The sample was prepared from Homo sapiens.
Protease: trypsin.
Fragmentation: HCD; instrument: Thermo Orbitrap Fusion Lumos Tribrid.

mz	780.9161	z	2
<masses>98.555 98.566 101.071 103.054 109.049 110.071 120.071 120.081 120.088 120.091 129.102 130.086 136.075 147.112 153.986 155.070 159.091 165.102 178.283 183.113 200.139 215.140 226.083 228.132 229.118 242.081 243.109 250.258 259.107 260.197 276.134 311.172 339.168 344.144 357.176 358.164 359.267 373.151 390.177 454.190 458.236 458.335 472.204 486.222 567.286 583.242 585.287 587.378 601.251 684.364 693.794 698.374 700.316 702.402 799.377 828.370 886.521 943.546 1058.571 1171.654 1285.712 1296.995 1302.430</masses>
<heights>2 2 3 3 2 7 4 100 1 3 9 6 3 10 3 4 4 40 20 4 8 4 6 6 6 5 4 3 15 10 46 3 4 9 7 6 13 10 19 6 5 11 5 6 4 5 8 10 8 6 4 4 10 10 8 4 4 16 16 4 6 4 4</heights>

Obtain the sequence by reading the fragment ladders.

A precursor at m/z 780.9161 with charge 2+ means a neutral mass of 1559.818 Da.

Starting from water plus a proton (19.018), the y series reads from the C-terminus:
y1 147.112: +128.094 = K
y2 260.197: +113.085 = L/I
y3 359.267: +99.070 = V
y4 458.335: +99.068 = V
y5 587.378: +129.043 = E
y6 702.402: +115.024 = D
y8 886.521: +184.119 = maybe A + L/I; order not shown
y9 943.546: +57.025 = G
y10 1058.571: +115.025 = D
y11 1171.654: +113.083 = L/I
y12 1285.712: +114.058 = N
Gap from the last y ion to MH+: 275.11 = maybe F + Q, or K + M(+15.99), or M(+15.99) + Q; order not shown

Starting from a proton (1.007), the b series reads from the N-terminus:
b2 276.134: +275.127 = maybe F + Q, or K + M(+15.99); order not shown
b3 390.177: +114.043 = N

Sequence with mass gaps: {275.127}NLDG{184.119}DEVVLK. Read L as L or I.

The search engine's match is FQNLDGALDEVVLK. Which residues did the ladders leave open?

FQ accounts for the 275.127 gap (calc. 275.127).
AL accounts for the 184.119 gap (calc. 184.121).
Total: 1559.820 Da calculated, 1559.818 Da from the precursor.

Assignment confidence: firm
Labelled peaks:
- imm Q, 101.071
- imm F, 120.081
- y1-H2O, 129.102
- y1-NH3, 130.086
- y1, 147.112
- NL-CO internal, 200.139
- NL internal, 228.132
- LD internal, 229.118
- QN internal, 243.109
- b2-NH3, 259.107
- y2, 260.197
- b2, 276.134
- DEV internal, 344.144
- LDGA internal, 357.176
- y3, 359.267
- b3-NH3, 373.151
- b3, 390.177
- y4, 458.335
- y5, 587.378
- y13-H2O^2, 698.374
- y6, 702.402
- y8, 886.521
- y9, 943.546
- y10, 1058.571
- y11, 1171.654
- y12, 1285.712